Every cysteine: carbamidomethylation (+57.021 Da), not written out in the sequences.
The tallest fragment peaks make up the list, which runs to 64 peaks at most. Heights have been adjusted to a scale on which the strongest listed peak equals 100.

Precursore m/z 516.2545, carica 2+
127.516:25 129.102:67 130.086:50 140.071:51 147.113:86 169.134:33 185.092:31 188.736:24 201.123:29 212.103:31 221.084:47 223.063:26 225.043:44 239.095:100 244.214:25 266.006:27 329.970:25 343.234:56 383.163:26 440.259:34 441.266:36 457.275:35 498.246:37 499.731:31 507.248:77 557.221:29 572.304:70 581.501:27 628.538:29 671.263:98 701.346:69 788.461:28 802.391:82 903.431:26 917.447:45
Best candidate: QTTEDNPVK, probability 99%
Elemental formula: C42H70N12O18; Precursor mass error: +1.3 ppm; Intensity explained: 48%; Backbone bonds with an ion: 6 of 8; Observed mass: 1030.494 Da
Assignments: 147.113 -> y1; 343.234 -> y3; 457.275 -> y4; 572.304 -> y5; 701.346 -> y6; 802.391 -> y7; 129.102 -> y1-H2O; 130.086 -> y1-NH3; 212.103 -> b2-H2O; 557.221 -> b5-H2O; 671.263 -> b6-H2O; 507.248 -> prec-H2O(2+)

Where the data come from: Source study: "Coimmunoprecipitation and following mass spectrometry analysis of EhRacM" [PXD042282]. The analysed material came from Entamoeba histolytica HM-1:IMSS. Experimental condition: strain: HM-1:IMSS; material: trophozoites; genotype: HA-EhRacM overexpression; treatment: DSP crosslinking; medium: BIS medium; extract: anti-HA co-immunoprecipitation eluate. Digestion protease: trypsin. Run on Orbitrap Fusion Lumos.